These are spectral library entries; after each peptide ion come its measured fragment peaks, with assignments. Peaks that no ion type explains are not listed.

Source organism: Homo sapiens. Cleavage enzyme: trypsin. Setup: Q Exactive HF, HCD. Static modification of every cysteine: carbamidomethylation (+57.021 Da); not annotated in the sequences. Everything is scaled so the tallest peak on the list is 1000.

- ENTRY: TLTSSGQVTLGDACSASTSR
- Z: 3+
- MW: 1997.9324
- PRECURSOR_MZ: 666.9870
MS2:
mz:101.0714 int:196 [immonium Q]
mz:133.0430 int:156 [immonium C(cam)]
mz:175.1199 int:263 [y1]
mz:187.1443 int:1000 [a2]
mz:215.1392 int:498 [b2]
mz:450.2314 int:254 [y4]
mz:521.2680 int:291 [y5]
mz:608.3003 int:542 [y6]
mz:657.3254 int:123 [b7-H2O]
mz:675.3298 int:125 [b7]
mz:756.3895 int:113 [b8-H2O]
mz:768.3300 int:421 [y7]
mz:774.3958 int:152 [b8]
mz:839.3657 int:252 [y8]
mz:857.4379 int:130 [b9-H2O]
mz:954.3971 int:198 [y9]
mz:1011.4161 int:754 [y10]
mz:1124.4982 int:212 [y11]
mz:1225.5496 int:159 [y12]
END
Posterior probability: 0.99

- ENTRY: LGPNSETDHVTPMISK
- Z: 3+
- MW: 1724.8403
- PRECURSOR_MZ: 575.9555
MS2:
mz:102.0551 int:107 [immonium E]
mz:110.0718 int:297 [immonium H]
mz:129.1024 int:1000 [y1-H2O]
mz:130.0863 int:130 [y1-NH3]
mz:143.1179 int:123 [a2]
mz:147.1127 int:311 [y1]
mz:171.1127 int:177 [b2]
mz:234.1470 int:639 [y2]
mz:347.2331 int:308 [y3]
mz:519.2528 int:514 [y14³⁺]
mz:558.2964 int:939 [y5-NH3]
mz:672.8242 int:177 [y12²⁺]
mz:676.3700 int:234 [y6]
mz:729.8453 int:185 [y13²⁺]
mz:775.4343 int:126 [y7]
mz:778.3733 int:120 [y14²⁺]
mz:806.8818 int:172 [y15²⁺]
END
Posterior probability: 0.99

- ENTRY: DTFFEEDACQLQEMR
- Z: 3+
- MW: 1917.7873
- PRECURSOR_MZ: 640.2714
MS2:
mz:101.0714 int:181 [immonium Q]
mz:102.0553 int:150 [immonium E]
mz:104.0529 int:106 [immonium M]
mz:120.0809 int:1000 [immonium F]
mz:133.0432 int:375 [immonium C(cam)]
mz:175.1189 int:318 [y1]
mz:189.0866 int:124 [a2]
mz:199.0711 int:73 [b2-H2O]
mz:217.0813 int:88 [b2]
mz:306.1600 int:152 [y2]
mz:346.1400 int:153 [b3-H2O]
mz:435.1997 int:109 [y3]
mz:563.2599 int:292 [y4]
mz:676.3436 int:236 [y5]
mz:787.3727 int:86 [y6-NH3]
mz:804.4033 int:160 [y6]
mz:964.4351 int:74 [y7]
END
Posterior probability: 0.99

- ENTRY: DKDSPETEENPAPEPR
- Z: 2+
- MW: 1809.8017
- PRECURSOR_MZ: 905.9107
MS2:
mz:175.1171 int:181 [y1]
mz:226.1185 int:372 [b2-H2O]
mz:227.1003 int:106 [b2-NH3]
mz:244.1274 int:317 [b2]
mz:272.1716 int:863 [y2]
mz:341.1460 int:292 [b3-H2O]
mz:359.1531 int:657 [b3]
mz:428.1783 int:124 [b4-H2O]
mz:446.1896 int:495 [b4]
mz:498.2662 int:678 [y4]
mz:666.3588 int:753 [y6]
mz:672.2814 int:86 [b6]
mz:683.3132 int:118 [y12²⁺]
mz:780.3920 int:272 [y7]
mz:848.3881 int:171 [y15²⁺]
mz:896.8900 int:180 [parent-H2O²⁺]
mz:897.3970 int:393 [parent-NH3²⁺]
mz:909.4272 int:253 [y8]
mz:1031.4127 int:153 [b9]
mz:1038.4746 int:233 [y9]
mz:1139.5428 int:302 [y10]
mz:1145.4386 int:257 [b10]
mz:1268.5604 int:134 [y11]
mz:1313.5396 int:103 [b12]
mz:1365.6296 int:1000 [y12]
mz:1452.6742 int:288 [y13]
mz:1567.6805 int:291 [y14]
END
Posterior probability: 0.99

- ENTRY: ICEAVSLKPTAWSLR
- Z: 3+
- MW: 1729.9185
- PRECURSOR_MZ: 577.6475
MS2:
mz:102.0552 int:139 [immonium E]
mz:133.0430 int:91 [immonium C(cam)]
mz:159.0915 int:106 [immonium W]
mz:175.1193 int:323 [y1]
mz:246.1270 int:118 [a2]
mz:258.1446 int:112 [internal AVS]
mz:274.1228 int:248 [b2]
mz:288.2028 int:88 [y2]
mz:361.1185 int:339 [internal CEA]
mz:375.2315 int:82 [y3]
mz:415.7272 int:90 [y7²⁺]
mz:561.3105 int:94 [y4]
mz:579.8333 int:114 [y10²⁺]
mz:629.3652 int:91 [y11²⁺]
mz:632.3436 int:88 [y5]
mz:664.8840 int:97 [y12²⁺]
mz:729.4105 int:177 [y13²⁺]
mz:733.3994 int:97 [y6]
mz:809.4191 int:207 [y14²⁺]
mz:830.4517 int:1000 [y7]
mz:958.5443 int:247 [y8]
mz:1158.6665 int:223 [y10]
END
Posterior probability: 0.99